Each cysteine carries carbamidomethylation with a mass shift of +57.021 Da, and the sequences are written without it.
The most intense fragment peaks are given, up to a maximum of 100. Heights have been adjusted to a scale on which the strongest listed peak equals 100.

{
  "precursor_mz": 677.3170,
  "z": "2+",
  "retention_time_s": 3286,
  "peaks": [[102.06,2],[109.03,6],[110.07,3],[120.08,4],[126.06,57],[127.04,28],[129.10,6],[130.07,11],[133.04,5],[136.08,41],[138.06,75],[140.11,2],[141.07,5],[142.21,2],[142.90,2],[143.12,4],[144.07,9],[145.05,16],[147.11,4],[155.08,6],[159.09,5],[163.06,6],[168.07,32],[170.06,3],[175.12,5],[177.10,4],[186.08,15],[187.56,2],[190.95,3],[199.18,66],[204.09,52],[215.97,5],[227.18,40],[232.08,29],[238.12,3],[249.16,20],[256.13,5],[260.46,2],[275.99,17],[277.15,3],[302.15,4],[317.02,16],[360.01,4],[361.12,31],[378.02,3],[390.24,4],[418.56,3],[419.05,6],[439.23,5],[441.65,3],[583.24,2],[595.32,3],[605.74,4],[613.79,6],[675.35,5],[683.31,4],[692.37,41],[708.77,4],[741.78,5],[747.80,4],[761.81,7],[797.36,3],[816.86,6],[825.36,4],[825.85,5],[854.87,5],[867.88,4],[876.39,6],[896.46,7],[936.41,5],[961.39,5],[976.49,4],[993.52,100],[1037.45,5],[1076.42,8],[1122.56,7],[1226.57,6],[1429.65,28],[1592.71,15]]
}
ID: CAEPGFPGVYTR
How sure: 99%
Calculated mass: 1352.6183 Da
Precursor mass error: +0.8 ppm
Explained intensity: 30%
Cleavages seen: 7 of 11
Precursor neutral mass: 1352.619 Da
Order taken from the database: C1-A2, G5-F6, G8-V9, Y10-T11
Peak annotations: 175.12 (y1), 439.23 (y3), 595.32 (y5), 692.37 (y6), 896.46 (y8), 993.52 (y9), 1122.56 (y10), 232.08 (b2), 361.12 (b3), 675.35 (y6-NH3), 976.49 (y9-NH3), 133.04 (a1), 302.15 (internal PGF), 102.06 (immonium E), 120.08 (immonium F), 136.08 (immonium Y)

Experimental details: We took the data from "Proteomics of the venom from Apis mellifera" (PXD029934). Organism(s): Apis mellifera. Experimental condition: material: crude venom. Proteolytic enzyme: trypsin. Instrument of acquisition: Q Exactive HF-X.